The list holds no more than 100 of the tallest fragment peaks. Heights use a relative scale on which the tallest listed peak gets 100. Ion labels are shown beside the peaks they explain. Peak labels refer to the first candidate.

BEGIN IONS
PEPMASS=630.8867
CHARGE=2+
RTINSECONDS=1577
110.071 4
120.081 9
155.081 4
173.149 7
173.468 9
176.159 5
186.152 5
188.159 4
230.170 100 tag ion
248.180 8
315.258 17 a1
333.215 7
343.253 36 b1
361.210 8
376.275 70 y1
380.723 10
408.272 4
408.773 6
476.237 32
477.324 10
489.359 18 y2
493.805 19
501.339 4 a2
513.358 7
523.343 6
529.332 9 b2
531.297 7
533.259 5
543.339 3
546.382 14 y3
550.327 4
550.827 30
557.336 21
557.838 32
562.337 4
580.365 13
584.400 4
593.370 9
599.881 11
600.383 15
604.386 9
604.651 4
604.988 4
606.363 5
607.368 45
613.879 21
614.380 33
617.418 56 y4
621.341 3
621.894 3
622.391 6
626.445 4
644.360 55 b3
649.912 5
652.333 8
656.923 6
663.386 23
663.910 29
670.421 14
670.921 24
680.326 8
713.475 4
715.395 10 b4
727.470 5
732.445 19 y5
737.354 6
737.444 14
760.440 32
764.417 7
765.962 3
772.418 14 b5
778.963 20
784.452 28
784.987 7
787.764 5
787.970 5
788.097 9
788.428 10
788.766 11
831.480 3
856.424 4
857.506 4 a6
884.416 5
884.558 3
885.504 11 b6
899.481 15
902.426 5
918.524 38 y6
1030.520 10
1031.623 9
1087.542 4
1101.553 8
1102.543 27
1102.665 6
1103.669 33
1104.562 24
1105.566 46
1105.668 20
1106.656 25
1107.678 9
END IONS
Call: [+229.1629]-LWDAGIK[+229.1629]
Confidence in the match: very strong, 99%
Modified residues: a TMT 6/10/11-plex tag on the N-terminus and a TMT 6/10/11-plex tag on K7
Share of listed intensity explained: 32%
Cleavages seen: 6 of 6
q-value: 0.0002
Species: Chaetomium thermophilum
Order not shown by the fragments: none
Another precursor seems to contribute: [+229.1629]-MDGFGFK[+229.1629] (2+, m/z 630.35): b2 476.237, y2 523.343, b3 533.259, y3 580.365, b4 680.326, y5 784.452, b6 884.416, y6 899.481

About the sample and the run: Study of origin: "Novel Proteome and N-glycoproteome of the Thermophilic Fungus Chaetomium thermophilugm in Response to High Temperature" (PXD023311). The sample derives from Thermochaetoides thermophila. Enzyme used for proteolysis: trypsin. For these measurements the instrument was Q Exactive Plus and fragmentation was done by HCD.